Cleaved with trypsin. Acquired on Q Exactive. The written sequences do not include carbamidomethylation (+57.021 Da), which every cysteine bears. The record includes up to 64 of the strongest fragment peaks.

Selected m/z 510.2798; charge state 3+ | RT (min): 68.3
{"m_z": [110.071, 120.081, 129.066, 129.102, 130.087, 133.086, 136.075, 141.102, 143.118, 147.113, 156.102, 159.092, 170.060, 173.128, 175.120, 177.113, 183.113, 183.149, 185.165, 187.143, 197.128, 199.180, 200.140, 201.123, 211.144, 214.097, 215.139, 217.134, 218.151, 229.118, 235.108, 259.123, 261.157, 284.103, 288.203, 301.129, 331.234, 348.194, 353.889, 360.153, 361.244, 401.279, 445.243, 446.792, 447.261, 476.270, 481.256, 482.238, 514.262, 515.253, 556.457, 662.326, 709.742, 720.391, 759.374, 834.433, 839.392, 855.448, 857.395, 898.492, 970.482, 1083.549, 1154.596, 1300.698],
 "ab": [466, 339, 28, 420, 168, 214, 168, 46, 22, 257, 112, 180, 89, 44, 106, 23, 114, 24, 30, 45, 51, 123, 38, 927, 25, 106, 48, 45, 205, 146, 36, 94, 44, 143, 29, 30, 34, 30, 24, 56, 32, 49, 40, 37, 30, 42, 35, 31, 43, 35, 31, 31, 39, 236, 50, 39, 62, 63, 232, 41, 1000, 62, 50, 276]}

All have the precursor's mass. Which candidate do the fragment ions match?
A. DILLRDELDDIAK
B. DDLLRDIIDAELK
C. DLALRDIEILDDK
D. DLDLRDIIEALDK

A: DILLRDELDDIAK.

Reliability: 0.98
Peak assignments:
129.102 → y1-H2O
130.087 → y1-NH3
147.113 → y1
200.140 → y2-H2O
201.123 → a2
218.151 → y2
229.118 → b2
331.234 → y3
476.270 → b8-NH3 2+
514.262 → int. LRDE
855.448 → b7
1083.549 → b9
1300.698 → y11